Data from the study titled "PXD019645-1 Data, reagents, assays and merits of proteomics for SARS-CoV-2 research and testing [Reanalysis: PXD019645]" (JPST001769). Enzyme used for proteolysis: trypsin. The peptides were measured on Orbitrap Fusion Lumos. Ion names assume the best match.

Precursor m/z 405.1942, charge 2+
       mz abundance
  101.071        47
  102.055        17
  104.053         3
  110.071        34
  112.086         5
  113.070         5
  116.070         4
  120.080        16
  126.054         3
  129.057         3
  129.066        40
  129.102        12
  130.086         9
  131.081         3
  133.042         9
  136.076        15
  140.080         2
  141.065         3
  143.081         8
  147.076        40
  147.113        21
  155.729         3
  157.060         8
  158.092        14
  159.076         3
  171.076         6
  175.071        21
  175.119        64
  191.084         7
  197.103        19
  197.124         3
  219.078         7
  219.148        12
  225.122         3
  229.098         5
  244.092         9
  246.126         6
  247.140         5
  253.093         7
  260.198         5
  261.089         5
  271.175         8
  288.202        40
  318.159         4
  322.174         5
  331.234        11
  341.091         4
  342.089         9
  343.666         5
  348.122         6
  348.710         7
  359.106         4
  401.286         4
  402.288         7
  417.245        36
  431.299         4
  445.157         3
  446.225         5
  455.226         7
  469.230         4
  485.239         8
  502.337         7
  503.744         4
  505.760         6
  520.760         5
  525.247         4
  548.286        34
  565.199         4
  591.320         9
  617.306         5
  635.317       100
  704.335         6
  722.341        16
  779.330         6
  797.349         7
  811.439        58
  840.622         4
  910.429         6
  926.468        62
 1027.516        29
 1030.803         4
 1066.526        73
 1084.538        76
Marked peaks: 635.317 (y5) | 175.119 (y1) | 288.202 (y2) | 147.076 (a2) | 417.245 (y3) | 548.286 (y4) | 175.071 (b2) | 102.055 (imm(E)) | 158.092 (y1-NH3) | 244.092 (b3-H2O) | 271.175 (y2-NH3) | 157.060 (b2-H2O) | 348.122 (internal SME) | 704.335 (y6-H2O) | 617.306 (y5-H2O) | 112.086 (imm(R-NH3)) | 318.159 (y5++) | 104.053 (imm(M))
Proposed sequence: SSSMEIR (very strong, 99%)
Modifications: none; Molecular formula: C31H56N10O13S; Precursor mass error: -1.3 ppm; Intensity explained: 35%; Cleavages seen: 5 of 6; Observed mass: 808.374 Da; Order taken from the database: none